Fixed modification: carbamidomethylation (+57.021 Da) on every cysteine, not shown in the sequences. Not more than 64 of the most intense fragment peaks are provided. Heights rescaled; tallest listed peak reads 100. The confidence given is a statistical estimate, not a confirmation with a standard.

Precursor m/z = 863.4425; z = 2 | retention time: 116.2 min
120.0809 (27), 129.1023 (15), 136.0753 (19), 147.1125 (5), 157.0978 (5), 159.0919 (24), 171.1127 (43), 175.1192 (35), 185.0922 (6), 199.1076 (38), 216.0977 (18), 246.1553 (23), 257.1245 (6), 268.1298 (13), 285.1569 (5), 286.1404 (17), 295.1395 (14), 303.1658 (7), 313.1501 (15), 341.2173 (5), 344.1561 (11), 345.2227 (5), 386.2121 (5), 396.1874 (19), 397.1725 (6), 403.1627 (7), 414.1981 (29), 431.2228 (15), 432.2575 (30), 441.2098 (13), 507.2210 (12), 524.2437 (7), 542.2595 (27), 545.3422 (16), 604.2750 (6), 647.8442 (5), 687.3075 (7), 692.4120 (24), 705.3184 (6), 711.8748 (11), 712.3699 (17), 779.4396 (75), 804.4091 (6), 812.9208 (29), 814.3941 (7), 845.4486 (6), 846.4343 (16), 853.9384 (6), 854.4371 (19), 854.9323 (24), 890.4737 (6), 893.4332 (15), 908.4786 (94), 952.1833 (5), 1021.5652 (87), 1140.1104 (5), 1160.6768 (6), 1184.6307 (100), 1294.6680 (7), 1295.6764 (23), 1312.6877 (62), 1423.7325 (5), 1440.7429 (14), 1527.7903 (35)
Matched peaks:
- 120.0809: imm(F)
- 136.0753: imm(Y)
- 157.0978: internal PS-CO
- 171.1127: a2
- 175.1192: y1
- 185.0922: internal PS
- 199.1076: b2
- 216.0977: internal SQ
- 246.1553: y2
- 257.1245: internal QQ
- 268.1298: b3-H2O
- 286.1404: b3
- 295.1395: internal PSQ-H2O
- 313.1501: internal PSQ
- 344.1561: internal SQQ
- 345.2227: y3
- 396.1874: b4-H2O
- 397.1725: b4-NH3
- 414.1981: b4
- 432.2575: y4
- 441.2098: internal PSQQ
- 507.2210: internal SQQY
- 524.2437: b5-H2O
- 542.2595: b5
- 545.3422: y5
- 604.2750: internal PSQQY
- 647.8442: y11-H2O++
- 687.3075: b6-H2O
- 692.4120: y6
- 705.3184: b6
- 711.8748: y12-H2O++
- 712.3699: y12-NH3++
- 779.4396: y7
- 804.4091: y14-NH3++
- 812.9208: y14++
- 854.4371: p-H2O++
- 854.9323: p-NH3++
- 890.4737: y8-H2O
- 908.4786: y8
- 1021.5652: y9
- 1184.6307: y10
- 1294.6680: y11-H2O
- 1295.6764: y11-NH3
- 1312.6877: y11
- 1423.7325: y12-NH3
- 1440.7429: y12
- 1527.7903: y13
First choice: TPSQQYLESFLSVAR, confident
Molecular formula: C77H120N20O25
Error: -1.7 ppm
Protein: Heparanase (NEMVEDRAFT_v1g242049, A7S0R9)
Protein's organism: Nematostella vectensis
Neutral mass: 1724.870 Da
Specificity: one end was not made by the enzyme
Order not fixed by the main ion series: none

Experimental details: Organism of origin: Nematostella vectensis. The digesting enzyme was trypsin. Instrument and fragmentation method: Q Exactive, HCD.